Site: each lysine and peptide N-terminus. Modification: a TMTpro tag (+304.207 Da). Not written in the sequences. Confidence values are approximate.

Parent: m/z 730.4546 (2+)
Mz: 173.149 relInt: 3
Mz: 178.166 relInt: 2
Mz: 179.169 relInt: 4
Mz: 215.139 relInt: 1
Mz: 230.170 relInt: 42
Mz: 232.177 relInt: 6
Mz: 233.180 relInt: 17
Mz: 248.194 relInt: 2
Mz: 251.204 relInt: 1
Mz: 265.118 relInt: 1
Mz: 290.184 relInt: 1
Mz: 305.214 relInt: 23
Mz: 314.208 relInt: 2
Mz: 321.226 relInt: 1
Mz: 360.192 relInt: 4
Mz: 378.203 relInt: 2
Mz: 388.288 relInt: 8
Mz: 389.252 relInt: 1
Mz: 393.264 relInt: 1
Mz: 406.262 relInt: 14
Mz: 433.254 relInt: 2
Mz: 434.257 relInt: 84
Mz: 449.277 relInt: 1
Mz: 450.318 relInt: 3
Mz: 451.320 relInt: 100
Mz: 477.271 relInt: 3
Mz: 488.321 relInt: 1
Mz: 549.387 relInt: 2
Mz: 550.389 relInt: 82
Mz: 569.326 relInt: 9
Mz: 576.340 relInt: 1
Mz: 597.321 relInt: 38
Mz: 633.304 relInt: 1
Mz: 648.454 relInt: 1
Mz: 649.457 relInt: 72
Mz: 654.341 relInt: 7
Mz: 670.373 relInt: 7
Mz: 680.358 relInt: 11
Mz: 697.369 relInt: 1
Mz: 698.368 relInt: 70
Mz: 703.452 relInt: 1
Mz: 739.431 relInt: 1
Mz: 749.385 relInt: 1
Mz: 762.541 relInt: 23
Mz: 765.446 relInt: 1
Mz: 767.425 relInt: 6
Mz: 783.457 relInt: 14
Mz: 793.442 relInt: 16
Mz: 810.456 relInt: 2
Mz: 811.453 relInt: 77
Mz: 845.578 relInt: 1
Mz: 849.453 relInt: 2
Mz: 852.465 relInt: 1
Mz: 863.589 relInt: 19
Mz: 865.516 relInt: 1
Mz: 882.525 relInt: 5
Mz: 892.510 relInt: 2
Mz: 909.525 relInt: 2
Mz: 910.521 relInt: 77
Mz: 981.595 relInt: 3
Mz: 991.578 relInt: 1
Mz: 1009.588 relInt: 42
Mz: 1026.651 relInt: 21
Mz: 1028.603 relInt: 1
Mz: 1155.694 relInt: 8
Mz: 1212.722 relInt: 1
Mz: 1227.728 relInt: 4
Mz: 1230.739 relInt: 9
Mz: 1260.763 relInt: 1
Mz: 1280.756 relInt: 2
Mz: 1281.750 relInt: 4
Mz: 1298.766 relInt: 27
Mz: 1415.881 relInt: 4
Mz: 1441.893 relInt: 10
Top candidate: EYTIVVK
Match confidence: 50%
Close rivals: EYTLVVK, probability 50%
Marked peaks for the leading candidate:
y1+	451.32
b1+	434.26
y2+	550.39
b5+	910.52
b4+	811.45
y3+	649.46
b3+	698.37
b6+	1009.59
b2+	597.32
y4+	762.54
whole tag	305.21
y6+	1026.65
y5+	863.59
b4-H2O+	793.44
a1+	406.26
a4+	783.46
b3-H2O+	680.36
a2+	569.33
a3+	670.37
a5+	882.53
internal YTI-H2O	360.19
internal YTIV	477.27
a6+	981.60
internal YTI	378.20
internal TIV	314.21
b5-H2O+	892.51
internal YT	265.12
internal TI	215.14
b6-H2O+	991.58
y5-H2O+	845.58

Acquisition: The sample was taken from Mus musculus. Sample conditions: strain: C57BL/6J; genotype: wild type; mixed in run: ages 6, 15, 24 and 30 months. The proteins were cleaved with trypsin. Tandem mass spectra were obtained on Orbitrap Fusion Lumos.